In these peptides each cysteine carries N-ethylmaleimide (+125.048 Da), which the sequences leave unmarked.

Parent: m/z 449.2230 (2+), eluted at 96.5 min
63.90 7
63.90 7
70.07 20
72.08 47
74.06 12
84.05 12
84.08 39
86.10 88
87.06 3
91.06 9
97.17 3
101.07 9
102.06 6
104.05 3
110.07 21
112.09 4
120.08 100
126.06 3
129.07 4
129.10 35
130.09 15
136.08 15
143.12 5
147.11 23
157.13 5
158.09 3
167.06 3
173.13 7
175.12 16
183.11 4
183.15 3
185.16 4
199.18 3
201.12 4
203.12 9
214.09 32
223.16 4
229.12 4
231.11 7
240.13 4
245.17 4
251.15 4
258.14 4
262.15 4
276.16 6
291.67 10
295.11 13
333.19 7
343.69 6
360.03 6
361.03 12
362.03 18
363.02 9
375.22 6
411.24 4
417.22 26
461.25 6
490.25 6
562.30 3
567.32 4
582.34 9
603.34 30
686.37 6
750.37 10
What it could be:
  FM(ox)LDVEK (prob. 0.99)
PTMs: oxidation on M2
Molecular formula: C40H64N8O13S
Error: +0.1 ppm
Intensity explained: 60%
Bonds covered: 6 of 6
Neutral mass: 896.431 Da
Order taken from the database: none
Explained peaks:
72.08 → imm V
84.05 → imm E-18
84.08 → imm K-17
86.10 → imm L/I
102.06 → imm E
104.05 → imm M
120.08 → imm F
129.10 → y1-18
130.09 → y1-17
147.11 → y1
201.12 → internal LD-28
229.12 → internal LD
231.11 → b2-64
258.14 → y2-18
276.16 → y2
295.11 → b2
375.22 → y3
417.22 → precursor-64^2
490.25 → y4
603.34 → y5
686.37 → y6-64
750.37 → y6

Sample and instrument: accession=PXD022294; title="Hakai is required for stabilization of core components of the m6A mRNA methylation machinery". Sample organism: Drosophila melanogaster. Sample conditions: strain: S2R+; material: cells; genotype: control knockdown (lacZ dsRNA). Enzyme used for proteolysis: trypsin. Fragment spectra were generated by HCD and measured on Q Exactive Plus.